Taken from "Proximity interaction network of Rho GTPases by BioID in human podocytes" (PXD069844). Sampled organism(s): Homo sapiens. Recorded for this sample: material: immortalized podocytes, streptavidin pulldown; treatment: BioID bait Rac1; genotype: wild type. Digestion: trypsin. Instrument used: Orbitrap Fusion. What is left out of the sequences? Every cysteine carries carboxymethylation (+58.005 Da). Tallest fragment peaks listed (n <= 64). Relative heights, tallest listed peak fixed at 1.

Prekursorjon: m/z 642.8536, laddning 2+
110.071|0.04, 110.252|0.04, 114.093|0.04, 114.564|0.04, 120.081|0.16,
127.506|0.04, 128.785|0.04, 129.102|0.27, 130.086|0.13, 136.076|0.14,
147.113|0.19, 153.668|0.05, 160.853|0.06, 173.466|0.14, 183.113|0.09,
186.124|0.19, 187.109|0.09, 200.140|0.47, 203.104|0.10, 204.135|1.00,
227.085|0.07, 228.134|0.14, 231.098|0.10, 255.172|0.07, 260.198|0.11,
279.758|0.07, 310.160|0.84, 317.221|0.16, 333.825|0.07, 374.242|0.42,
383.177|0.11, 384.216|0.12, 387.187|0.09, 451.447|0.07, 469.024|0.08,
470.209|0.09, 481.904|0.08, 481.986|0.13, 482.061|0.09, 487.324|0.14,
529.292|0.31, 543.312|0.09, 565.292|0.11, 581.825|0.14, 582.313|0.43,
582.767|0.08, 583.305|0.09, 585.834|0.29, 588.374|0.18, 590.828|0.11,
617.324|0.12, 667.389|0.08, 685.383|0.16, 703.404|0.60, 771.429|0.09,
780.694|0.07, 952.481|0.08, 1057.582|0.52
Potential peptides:
* NLK[Biotin]DTLGIGK - medium, 65%
* NLK[Biotin]DTLGLGK - very low, 25%
Mass alone cannot separate the I and L versions.
Measured neutral mass: 1283.693 Da
Peak annotations, taking the likeliest candidate: 129.10 = y1-H2O, 130.09 = y1-NH3, 147.11 = y1, 186.12 = y2-H2O, 187.11 = y2-NH3, 200.14 = a2, 204.14 = y2, 228.13 = b2, 317.22 = y3, 374.24 = y4, 387.19 = DTLG internal, 470.21 = K[Biotin]D internal, 487.32 = y5, 529.29 = y8 2+, 565.29 = b3-NH3, 582.31 = b3, 585.83 = y9 2+, 588.37 = y6, 685.38 = y7-H2O, 703.40 = y7, 1057.58 = y8